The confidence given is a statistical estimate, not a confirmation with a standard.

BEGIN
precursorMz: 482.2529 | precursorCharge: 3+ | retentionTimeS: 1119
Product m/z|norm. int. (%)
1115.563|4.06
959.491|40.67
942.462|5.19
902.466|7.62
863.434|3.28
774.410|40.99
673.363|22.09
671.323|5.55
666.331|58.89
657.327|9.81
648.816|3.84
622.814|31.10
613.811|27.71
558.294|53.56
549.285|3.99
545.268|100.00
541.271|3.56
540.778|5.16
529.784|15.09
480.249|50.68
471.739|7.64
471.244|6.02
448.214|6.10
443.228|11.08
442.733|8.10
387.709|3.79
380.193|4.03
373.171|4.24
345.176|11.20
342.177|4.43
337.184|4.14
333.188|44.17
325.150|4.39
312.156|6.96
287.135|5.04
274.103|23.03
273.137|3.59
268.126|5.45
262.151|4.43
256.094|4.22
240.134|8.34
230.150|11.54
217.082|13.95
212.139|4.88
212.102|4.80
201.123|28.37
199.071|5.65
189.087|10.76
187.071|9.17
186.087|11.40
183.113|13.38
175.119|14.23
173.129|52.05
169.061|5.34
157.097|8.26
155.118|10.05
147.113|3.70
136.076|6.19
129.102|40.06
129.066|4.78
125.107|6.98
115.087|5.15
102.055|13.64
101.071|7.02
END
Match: LSEGVGQTKPDASR (99%)
Modifications: none
Molecular formula: C59H101N19O23
Mass error: +3.5 ppm
Backbone bonds with an ion: 13 of 13
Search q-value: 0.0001
Source protein: Transmembrane protein (TGGT1_312150, S7UST7)
Protein positions: 252-265
Taxon: Toxoplasma gondii
Precursor neutral mass: 1443.737 Da
Order not shown by the fragments: none
Peak identities: 175.119 is y1+ | 262.151 is y2+ | 333.188 is y3+ | 448.214 is y4+ | 545.268 is y5+ | 273.137 is y5++ | 673.363 is y6+ | 337.184 is y6++ | 774.410 is y7+ | 387.709 is y7++ | 902.466 is y8+ | 959.491 is y9+ | 480.249 is y9++ | 529.784 is y10++ | 558.294 is y11++ | 622.814 is y12++ | 666.331 is y13++ | 201.123 is b2+ | 442.733 is y8-H2O++ | 443.228 is y8-NH3++ | 942.462 is y9-NH3+ | 471.244 is y9-H2O++ | 471.739 is y9-NH3++ | 549.285 is y11-H2O++ | 613.811 is y12-H2O++ | 657.327 is y13-H2O++ | 183.113 is b2-H2O+ | 312.156 is b3-H2O+ | 173.129 is a2+ | 129.102 is internal GV-CO | 157.097 is internal GV | 169.061 is internal EG-H2O | 186.087 is internal GQ | 187.071 is internal EG | 189.087 is internal SE-CO | 199.071 is internal SE-H2O | 212.139 is internal TK-H2O | 217.082 is internal SE | 230.150 is internal TK | 256.094 is internal SEG-H2O | 274.103 is internal SEG | 287.135 is internal GQT | 342.177 is internal GVGQ | 373.171 is internal SEGV | 101.071 is imm. Q | 102.055 is imm. E

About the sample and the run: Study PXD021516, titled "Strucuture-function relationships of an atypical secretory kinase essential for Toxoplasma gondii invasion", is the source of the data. Sample: Toxoplasma gondii GT1. Toxoplasma gondii tachyzoites with the rhoptry kinase RON13 knocked down were compared with parental parasites. RON4 was immunoprecipitated and analysed by mass spectrometry to study the RON complex. The study aims to show how RON13 affects phosphorylation and invasion. The protein sample was treated with trypsin for digestion. Instrument of acquisition: Q Exactive Plus.